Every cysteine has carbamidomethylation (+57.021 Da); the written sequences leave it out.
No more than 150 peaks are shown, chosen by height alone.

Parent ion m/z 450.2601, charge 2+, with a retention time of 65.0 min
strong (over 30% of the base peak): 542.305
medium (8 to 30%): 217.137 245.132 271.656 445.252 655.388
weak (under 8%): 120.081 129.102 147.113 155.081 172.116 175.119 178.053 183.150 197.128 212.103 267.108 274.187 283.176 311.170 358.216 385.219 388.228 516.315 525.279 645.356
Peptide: MLLPGGVGR
Est. probability: 0.99
Modifications: none
Elemental formula: C39H70N12O10S
Monoisotopic mass: 898.5059 Da
Precursor error: -0.2 ppm
Cleavages seen: 5 of 8
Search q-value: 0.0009
From protein: Olfactomedin-like protein 1 (OLFML1, Q6UWY5)
Position in protein: 250-258
Taxon: Homo sapiens
Precursor neutral mass: 898.506 Da
Assigned peaks: 542.31 = y6; 655.39 = y7; 217.14 = a2; 445.25 = y5; 245.13 = b2; 271.66 = y6++; 525.28 = y6-NH3; 358.22 = b3; 388.23 = y4; 175.12 = y1; 311.17 = int(PGGV); 212.10 = int(PGG); 155.08 = int(PG)

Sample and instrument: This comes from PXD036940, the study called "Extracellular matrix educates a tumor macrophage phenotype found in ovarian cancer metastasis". organism=Homo sapiens. Recorded for this sample: clinical group: ovarian cancer metastasis; extract: ECM enrichment, urea solubilization, trypsin digest. Peptides were produced with trypsin as the protease. Mass spectrometer used: Q Exactive.